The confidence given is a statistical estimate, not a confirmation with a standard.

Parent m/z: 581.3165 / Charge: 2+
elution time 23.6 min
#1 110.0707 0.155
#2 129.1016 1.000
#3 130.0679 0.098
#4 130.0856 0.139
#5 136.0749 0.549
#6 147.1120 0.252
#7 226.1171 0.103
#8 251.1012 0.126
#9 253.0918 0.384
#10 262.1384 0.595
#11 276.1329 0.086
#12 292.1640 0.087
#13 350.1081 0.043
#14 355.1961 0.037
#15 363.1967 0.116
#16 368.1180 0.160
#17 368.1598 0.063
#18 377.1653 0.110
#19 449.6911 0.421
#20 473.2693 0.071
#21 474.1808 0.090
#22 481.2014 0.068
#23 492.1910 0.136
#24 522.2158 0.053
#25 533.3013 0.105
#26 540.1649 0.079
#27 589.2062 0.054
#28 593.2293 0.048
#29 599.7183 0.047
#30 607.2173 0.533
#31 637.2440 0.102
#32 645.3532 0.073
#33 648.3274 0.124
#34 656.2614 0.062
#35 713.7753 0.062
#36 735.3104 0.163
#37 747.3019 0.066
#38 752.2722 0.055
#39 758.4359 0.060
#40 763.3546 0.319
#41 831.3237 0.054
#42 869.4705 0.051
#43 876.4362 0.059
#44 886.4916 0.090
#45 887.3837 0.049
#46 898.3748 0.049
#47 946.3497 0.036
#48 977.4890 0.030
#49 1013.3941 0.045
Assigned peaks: y(1) 147.1120; y(5) 473.2693; y(7) 645.3532; y(8) 758.4359; y(9) 886.4916; b(2) 276.1329; y(1)-H2O 129.1016; y(1)-NH3 130.0856; y(9)-NH3 869.4705
Suggested sequence: FQQLTAPSAAK, probability 90%
Calculated monoisotopic mass: 1160.6190 Da
Apparently also in the isolation window: ADTLDDAVTSR, charge 2, m/z 582.28; its peaks: y(3) 363.1967; y(5) 533.3013; y(6) 648.3274; y(7) 763.3546; y(8) 876.4362; y(9) 977.4890

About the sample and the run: Enzyme used for proteolysis: trypsin. Instrument: Orbitrap Fusion Lumos; fragmentation: HCD.